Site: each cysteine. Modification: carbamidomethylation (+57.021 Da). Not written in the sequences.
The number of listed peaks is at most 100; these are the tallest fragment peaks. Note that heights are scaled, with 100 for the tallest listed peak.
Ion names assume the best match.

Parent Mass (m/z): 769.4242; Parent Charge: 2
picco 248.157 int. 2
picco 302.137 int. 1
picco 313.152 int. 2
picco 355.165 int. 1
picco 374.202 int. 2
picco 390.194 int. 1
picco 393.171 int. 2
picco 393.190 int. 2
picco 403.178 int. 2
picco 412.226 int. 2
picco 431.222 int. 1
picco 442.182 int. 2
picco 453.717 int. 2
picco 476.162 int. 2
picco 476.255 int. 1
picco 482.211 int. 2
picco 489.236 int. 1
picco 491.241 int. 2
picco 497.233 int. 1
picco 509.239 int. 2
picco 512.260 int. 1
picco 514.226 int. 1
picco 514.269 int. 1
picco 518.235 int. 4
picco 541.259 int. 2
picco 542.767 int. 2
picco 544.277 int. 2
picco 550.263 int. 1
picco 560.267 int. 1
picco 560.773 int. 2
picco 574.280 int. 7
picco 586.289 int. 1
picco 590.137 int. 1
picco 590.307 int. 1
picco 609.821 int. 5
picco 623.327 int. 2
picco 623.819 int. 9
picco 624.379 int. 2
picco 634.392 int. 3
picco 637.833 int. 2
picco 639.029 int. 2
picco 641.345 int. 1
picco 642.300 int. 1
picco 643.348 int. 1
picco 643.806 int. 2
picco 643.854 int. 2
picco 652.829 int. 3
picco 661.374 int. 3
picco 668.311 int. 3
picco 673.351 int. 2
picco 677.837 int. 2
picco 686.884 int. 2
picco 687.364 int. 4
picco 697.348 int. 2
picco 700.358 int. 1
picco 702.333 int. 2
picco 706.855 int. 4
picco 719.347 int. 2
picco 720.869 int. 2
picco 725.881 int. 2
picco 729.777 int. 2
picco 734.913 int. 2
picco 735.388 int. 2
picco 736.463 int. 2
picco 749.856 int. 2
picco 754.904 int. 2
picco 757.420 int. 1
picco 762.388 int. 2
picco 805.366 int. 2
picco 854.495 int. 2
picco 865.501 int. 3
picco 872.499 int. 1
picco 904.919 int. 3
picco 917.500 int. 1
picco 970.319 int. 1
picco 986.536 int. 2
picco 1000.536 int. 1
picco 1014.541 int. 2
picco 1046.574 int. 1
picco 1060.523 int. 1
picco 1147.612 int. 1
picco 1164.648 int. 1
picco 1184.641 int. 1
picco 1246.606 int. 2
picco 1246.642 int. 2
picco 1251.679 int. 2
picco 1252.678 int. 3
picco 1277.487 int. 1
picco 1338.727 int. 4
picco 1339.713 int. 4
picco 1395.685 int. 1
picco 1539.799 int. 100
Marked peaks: {"y2": 248.157, "y6": 736.463, "y7": 865.501, "y10": 1164.648, "y11": 1251.679, "y12": 1338.727, "b4": 374.202, "b5": 431.222, "b6": 560.267, "b7": 673.351, "b10": 1014.541, "y10-NH3": 1147.612, "b8-NH3++": 393.190, "b13-H2O++": 687.364, "y11 isotope": 1252.678}
Proposed peptides:
1. AKSSGELELVLYTK (fairly confident)
Mods: none | Theoretical neutral mass: 1536.8399 Da | Precursor mass error: -3.9 ppm | Intensity explained: 12% | Backbone bonds with an ion: 9 of 13 | Organism: Flavobacterium johnsoniae | Neutral mass: 1536.834 Da

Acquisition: The biological material was derived from Flavobacterium johnsoniae. Sample conditions: medium: CYE medium. The protease here was trypsin. Recorded on timsTOF Pro.